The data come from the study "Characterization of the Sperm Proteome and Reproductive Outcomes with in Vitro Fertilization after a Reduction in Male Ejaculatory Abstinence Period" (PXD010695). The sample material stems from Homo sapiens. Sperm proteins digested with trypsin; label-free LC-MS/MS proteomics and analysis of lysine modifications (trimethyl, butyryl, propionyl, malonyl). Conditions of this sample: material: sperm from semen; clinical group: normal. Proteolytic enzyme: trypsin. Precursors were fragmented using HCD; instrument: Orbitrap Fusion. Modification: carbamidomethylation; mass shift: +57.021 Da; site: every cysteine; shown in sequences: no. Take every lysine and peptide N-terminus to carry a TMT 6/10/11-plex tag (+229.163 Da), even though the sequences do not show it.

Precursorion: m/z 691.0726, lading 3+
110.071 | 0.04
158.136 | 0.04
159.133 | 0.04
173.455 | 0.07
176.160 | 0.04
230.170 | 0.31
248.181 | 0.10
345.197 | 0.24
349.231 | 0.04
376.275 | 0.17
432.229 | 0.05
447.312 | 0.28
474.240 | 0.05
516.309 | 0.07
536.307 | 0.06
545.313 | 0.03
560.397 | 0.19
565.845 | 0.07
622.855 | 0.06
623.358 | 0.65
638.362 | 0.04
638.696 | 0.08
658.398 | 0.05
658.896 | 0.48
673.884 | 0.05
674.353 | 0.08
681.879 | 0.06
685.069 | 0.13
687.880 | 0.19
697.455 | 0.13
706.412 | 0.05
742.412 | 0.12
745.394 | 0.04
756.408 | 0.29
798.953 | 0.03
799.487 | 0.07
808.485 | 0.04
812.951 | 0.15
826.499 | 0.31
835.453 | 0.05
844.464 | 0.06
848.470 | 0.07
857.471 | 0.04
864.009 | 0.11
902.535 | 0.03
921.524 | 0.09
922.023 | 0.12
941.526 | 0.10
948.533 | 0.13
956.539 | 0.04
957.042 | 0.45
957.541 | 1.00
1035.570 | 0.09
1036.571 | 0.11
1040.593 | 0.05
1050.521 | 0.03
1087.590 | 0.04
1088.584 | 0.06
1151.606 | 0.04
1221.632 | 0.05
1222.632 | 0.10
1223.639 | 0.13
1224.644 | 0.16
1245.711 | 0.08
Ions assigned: y1 = 376.275, y2 = 447.312, y3 = 560.397, y4 = 697.455, y4++ = 349.231, y5 = 826.499, y6 = 941.526, y7 = 1040.593, y10++ = 799.487, y11++ = 864.009, b1 = 345.197, b2 = 474.240, b4 = 674.353, b5++ = 516.309, b6++ = 565.845, b7 = 1245.711, b7++ = 623.358, b8++ = 687.880, b9++ = 756.408, b10++ = 812.951, b11++ = 848.470, y5-H2O = 808.485, parent-H2O+++ = 685.069, Imm-H = 110.071, cleaved tag = 230.170
Leading candidate: DESLKVDEHLAK, confident
Modified residues: only the fixed ones
Theoretical neutral mass: 2070.1930 Da
Intensity explained: 47%
Cleavages seen: 10 of 11
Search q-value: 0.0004
From protein: Annexin A3 (ANXA3, P12429)
Protein positions: 165-176